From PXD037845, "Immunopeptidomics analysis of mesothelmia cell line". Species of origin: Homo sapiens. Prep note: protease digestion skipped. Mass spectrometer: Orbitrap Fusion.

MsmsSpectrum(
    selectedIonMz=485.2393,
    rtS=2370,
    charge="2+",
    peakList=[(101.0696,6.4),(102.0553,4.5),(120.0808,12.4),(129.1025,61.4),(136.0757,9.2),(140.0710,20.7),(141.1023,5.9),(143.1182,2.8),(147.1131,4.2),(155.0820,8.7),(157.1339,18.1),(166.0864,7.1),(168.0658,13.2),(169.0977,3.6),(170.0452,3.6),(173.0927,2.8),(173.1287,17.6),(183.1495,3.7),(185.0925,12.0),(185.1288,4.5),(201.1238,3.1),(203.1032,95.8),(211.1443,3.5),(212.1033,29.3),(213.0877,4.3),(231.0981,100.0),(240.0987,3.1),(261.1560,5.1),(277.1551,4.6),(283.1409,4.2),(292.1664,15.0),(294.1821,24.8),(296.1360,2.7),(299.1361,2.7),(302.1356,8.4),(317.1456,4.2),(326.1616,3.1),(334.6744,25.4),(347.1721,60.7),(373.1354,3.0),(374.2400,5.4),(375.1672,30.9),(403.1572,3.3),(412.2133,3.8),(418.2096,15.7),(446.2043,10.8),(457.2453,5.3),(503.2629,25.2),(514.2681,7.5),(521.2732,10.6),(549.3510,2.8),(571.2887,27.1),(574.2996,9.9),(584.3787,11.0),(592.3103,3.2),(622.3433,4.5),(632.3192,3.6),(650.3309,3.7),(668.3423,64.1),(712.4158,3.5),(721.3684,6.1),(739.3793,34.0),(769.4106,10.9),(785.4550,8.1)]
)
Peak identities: y1 +F 166.0864, y2 +K 294.1821, y3 +Y 457.2453, y4 +G 514.2681, y5 +G 571.2887, y6 +P 668.3423, y6++ 334.6744, y7 +A 739.3793, b2 +TE 231.0981, b3 +A 302.1356, y2-NH3 277.1551, y6-NH3++ 326.1616, b2-H2O 213.0877, a2 203.1032, internal AP-CO 141.1023, internal PG 155.0820, internal AP 169.0977, internal PGG 212.1033, internal APGG 283.1409, internal YK 292.1664, internal PGGY 375.1672, internal PGGYK 503.2629, E immonium 102.0553, F immonium 120.0808, Y immonium 136.0757
What it could be:
1. TEAPGGYKF (very strong, 99%)
Mods: none
Theoretical neutral mass: 968.4603 Da
Precursor error: +3.8 ppm
Matched intensity: 60%
Cleavages seen: 7 of 8
Protein: Glyoxalase domain-containing protein 4 (GLOD4, Q9HC38)
Protein's organism: Homo sapiens
Measured neutral mass: 968.464 Da